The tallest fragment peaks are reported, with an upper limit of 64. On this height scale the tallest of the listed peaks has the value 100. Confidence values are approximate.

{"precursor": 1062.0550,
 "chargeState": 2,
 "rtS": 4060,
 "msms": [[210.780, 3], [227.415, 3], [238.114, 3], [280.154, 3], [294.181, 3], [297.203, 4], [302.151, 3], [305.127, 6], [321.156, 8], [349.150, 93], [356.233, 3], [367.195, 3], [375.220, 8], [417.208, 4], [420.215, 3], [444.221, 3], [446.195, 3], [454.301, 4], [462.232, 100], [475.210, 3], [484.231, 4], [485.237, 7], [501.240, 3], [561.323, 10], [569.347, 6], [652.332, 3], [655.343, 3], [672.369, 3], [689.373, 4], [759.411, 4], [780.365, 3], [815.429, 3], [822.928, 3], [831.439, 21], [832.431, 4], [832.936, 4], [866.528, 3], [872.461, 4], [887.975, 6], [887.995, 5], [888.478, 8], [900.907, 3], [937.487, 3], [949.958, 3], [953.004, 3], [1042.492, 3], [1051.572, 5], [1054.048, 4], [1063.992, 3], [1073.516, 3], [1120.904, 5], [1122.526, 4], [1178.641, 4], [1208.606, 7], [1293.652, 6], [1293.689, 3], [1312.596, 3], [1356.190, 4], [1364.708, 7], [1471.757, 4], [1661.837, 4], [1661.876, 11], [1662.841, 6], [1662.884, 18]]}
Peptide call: [Carbamidomethyl]-YQIPLSADQLFTQSVLDK (fair, 70%)
Peak labels:
462.23	b3
349.15	b2
831.44	y15²⁺
1662.88	y15 isotope
1661.88	y15
561.32	y5
321.16	a2
888.48	y16²⁺ isotope
375.22	y3
1364.71	y12
1293.65	y11
887.98	y16²⁺
759.41	b6
689.37	y6
1178.64	y10
937.49	y8
822.93	y15-NH3²⁺
444.22	b3-H2O
672.37	b5
655.34	b5-NH3
1073.52	b9

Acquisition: Organism(s): Homo sapiens. Sample conditions: strain: FreeStyle 293-F; material: cells; treatment: glucagon (1-29); dose: 1 µM; time: 10 min. The proteins underwent trypsin digestion.